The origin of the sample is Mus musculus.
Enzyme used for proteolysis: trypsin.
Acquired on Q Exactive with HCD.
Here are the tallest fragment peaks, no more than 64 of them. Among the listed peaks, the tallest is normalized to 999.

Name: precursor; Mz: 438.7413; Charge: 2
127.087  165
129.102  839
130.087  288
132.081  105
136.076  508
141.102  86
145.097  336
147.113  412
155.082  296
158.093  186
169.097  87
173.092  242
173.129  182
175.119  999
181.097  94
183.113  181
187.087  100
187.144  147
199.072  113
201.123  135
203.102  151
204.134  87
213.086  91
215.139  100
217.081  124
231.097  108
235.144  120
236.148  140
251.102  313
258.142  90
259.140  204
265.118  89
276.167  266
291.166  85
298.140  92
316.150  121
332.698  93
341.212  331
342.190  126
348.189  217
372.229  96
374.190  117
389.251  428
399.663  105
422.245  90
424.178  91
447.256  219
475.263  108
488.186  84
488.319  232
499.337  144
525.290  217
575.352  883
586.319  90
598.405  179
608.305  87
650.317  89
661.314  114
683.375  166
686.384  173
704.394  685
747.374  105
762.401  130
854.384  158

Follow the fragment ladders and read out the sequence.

The precursor has m/z 438.7413 and charge 2+, which gives a neutral mass of 875.468 Da.

From the C-terminus, the y series, with water plus one proton (19.018) as its origin:
y1 175.119: +156.101 = R
y2 276.167: +101.048 = T
y3 389.251: +113.084 = L/I
y4 488.319: +99.068 = V
y5 575.352: +87.033 = S
y6 704.394: +129.042 = E
Between the last y ion and the whole peptide (MH+): 172.08 = a gap that may be A + T (this step gives no order)

From these steps alone: <gap 172.08>ESVLTR. L stands for leucine or isoleucine, which have the same mass.

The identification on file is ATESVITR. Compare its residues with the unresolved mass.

AT accounts for the 172.08 gap (calc. 172.085).
The whole peptide comes to 875.471 Da, against 875.468 measured.

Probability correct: 0.99
Ion assignments: {"a2": 145.097, "b2-H2O": 155.082, "y1-NH3": 158.093, "b2": 173.092, "y1": 175.119, "y4-NH3 2+": 236.148, "y2-NH3": 259.140, "y2": 276.167, "internal ESV-H2O": 298.140, "internal ESV": 316.150, "y3-NH3": 372.229, "y3": 389.251, "y4": 488.319, "y5": 575.352, "y6-H2O": 686.384, "y6": 704.394}
Probable second peptide in the scan: LSEVVGSGK [z=2] - y1 147.113, b2 201.123, y2 204.134, y3 291.166, y4 348.189, y5 447.256, y8 762.401